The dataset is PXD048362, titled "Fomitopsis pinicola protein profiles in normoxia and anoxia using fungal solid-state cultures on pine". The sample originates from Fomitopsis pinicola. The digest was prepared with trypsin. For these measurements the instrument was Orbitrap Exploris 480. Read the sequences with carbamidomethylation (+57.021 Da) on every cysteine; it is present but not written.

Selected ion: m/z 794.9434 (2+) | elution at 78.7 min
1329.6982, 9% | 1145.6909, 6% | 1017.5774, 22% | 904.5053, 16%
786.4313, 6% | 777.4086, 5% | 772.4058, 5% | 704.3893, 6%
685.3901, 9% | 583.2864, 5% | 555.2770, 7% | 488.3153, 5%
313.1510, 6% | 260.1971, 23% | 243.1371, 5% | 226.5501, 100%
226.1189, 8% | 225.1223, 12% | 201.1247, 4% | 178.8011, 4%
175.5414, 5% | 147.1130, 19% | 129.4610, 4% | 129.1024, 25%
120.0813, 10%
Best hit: [Acetyl]-SLSNKLSITDLDLK (near certain)
Calculated monoisotopic mass: 1587.8720 Da
Backbone bonds with an ion: 9 of 13
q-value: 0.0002
Measured neutral mass: 1587.872 Da
Order taken from the database: S1-L2, S3-N4, T9-D10, L11-D12
Peak identities: 129.1024: y1-18; 147.1130: y1; 201.1247: int(LS); 225.1223: b2-18; 243.1371: b2; 260.1971: y2; 488.3153: y4; 555.2770: b5-17; 685.3901: b6; 704.3893: y6; 772.4058: b7; 786.4313: precursor-17(2+); 904.5053: y8; 1017.5774: y9; 1145.6909: y10; 1329.6982: b12